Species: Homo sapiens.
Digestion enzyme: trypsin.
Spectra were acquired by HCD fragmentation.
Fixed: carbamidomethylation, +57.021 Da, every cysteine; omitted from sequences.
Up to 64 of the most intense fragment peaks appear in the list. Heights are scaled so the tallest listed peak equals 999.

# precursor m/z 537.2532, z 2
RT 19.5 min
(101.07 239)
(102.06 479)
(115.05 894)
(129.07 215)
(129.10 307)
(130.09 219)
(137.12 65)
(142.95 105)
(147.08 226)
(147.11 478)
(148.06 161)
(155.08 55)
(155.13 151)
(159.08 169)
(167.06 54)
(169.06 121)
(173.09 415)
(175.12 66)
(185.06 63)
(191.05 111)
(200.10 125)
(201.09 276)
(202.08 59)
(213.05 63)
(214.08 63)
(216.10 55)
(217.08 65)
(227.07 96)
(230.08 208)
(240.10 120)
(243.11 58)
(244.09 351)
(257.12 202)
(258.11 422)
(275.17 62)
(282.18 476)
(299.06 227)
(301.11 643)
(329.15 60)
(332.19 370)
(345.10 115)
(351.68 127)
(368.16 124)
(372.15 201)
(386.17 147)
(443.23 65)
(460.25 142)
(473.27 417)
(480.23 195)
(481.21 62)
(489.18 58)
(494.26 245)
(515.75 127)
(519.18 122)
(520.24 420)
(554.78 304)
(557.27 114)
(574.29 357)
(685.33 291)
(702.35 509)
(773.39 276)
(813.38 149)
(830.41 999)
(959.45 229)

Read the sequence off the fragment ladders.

The precursor, m/z 537.2532 with charge state 2+, has neutral mass 1072.492 Da.

y ions: C-terminus first, starting mass water plus a proton (19.018):
y1 147.11: +128.09 = K
y2 275.17: +128.06 = Q
y3 332.19: +57.02 = G
y4 460.25: +128.06 = Q
y5 574.29: +114.04 = N
y6 702.35: +128.06 = Q
y7 773.39: +71.04 = A
y8 830.41: +57.02 = G
y9 959.45: +129.04 = E
Taking the last y ion from MH+ leaves 114.05 = tentatively N, or G + G

The b ions, taken from the N-terminus, build up from a proton (1.007):
b(n) 115.05: +114.04 = tentatively N, or G + G
b(n) 244.09: +129.04 = E
b(n) 301.11: +57.02 = G
b(n) 372.15: +71.04 = A

That gives [gap 114.04]EGAQNQGQK; these steps do not settle the rest.

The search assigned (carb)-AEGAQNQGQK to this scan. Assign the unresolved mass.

114.04: (carb)-A, 114.043 by calculation
Total: 1072.490 Da calculated, 1072.492 Da from the precursor.

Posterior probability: 99%
Matched peaks: imm Q (101.07), imm E (102.06), b1 (115.05), internal GA (129.07), y1-H2O (129.10), y1-NH3 (130.09), y1 (147.11), internal AQ (200.10), a2 (216.10), internal EGA-H2O (240.10), internal QN (243.11), b2 (244.09), internal GAQ (257.12), internal EGA (258.11), y2 (275.17), b3 (301.11), y3 (332.19), y6++ (351.68), b4 (372.15), internal EGAQ (386.17), y4-NH3 (443.23), y4 (460.25), y9++ (480.23), y5-NH3 (557.27), y5 (574.29), y6-NH3 (685.33), y6 (702.35), y7 (773.39), y8-NH3 (813.38), y8 (830.41), y9 (959.45)